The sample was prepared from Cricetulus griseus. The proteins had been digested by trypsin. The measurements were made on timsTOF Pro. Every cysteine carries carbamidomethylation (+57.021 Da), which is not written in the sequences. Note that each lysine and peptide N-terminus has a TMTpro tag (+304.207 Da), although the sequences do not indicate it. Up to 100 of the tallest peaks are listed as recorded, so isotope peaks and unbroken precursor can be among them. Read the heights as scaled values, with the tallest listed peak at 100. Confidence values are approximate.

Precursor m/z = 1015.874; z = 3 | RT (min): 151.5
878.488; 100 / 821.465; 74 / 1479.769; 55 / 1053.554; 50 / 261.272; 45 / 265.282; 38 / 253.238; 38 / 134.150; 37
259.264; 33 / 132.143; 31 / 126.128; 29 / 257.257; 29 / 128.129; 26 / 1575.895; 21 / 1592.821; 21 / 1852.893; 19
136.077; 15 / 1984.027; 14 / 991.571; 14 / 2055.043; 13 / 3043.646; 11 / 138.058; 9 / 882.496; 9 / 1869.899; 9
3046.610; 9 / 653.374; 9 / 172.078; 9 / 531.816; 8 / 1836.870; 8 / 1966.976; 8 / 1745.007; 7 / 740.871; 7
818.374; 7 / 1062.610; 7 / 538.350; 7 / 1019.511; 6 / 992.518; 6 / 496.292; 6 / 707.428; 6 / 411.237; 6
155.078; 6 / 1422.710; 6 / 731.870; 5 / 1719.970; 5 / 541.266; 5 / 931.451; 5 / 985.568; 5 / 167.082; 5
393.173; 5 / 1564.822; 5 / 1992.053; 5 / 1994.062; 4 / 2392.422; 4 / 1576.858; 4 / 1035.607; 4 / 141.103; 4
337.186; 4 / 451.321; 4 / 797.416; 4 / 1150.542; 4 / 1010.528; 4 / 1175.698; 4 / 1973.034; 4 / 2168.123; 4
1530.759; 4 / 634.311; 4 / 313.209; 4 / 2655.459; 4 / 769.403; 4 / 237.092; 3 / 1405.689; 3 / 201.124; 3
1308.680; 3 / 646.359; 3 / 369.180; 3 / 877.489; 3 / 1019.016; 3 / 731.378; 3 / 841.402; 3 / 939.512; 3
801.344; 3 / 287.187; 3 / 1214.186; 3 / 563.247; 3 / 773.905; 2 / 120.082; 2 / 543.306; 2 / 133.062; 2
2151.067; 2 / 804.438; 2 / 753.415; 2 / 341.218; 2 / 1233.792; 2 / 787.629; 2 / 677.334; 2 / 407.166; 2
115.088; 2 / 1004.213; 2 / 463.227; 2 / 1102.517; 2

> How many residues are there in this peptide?
Residue count: 24.

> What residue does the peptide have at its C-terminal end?
Lysine, symbol K.

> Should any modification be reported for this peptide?
No, nothing to report.

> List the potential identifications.
YVDSLGNPSANGLYDLALGPADSK
Estimated confidence: almost certain, 99%

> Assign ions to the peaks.
reporter ion 126.128, reporter ion 128.129, reporter ion 132.143, reporter ion 134.150, Imm-Y 136.077, internal SL 201.124, y5++ 411.237, y1+ 451.321, y7++ 496.292, y8++ 531.816, y2+ 538.350, y3+ 653.374, b4+ 769.403, y5-NH3+ 804.438, y5+ 821.465, y6+ 878.488, b5+ 882.496, b6+ 939.512, y7+ 991.571, b7+ 1053.554, y8+ 1062.610, y9+ 1175.698, b10+ 1308.680, b11-NH3+ 1405.689, b11+ 1422.710, b12+ 1479.769, a13+ 1564.822, b13+ 1592.821, b15-H2O+ 1852.893, b16-NH3+ 1966.976, b16+ 1984.027, b17+ 2055.043, b18-NH3+ 2151.067, b18+ 2168.123

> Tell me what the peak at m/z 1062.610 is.
Ion: y8+. m/z: 1062.610. Corresponds to the last 8 residues (ALGPADSK), charge 1+.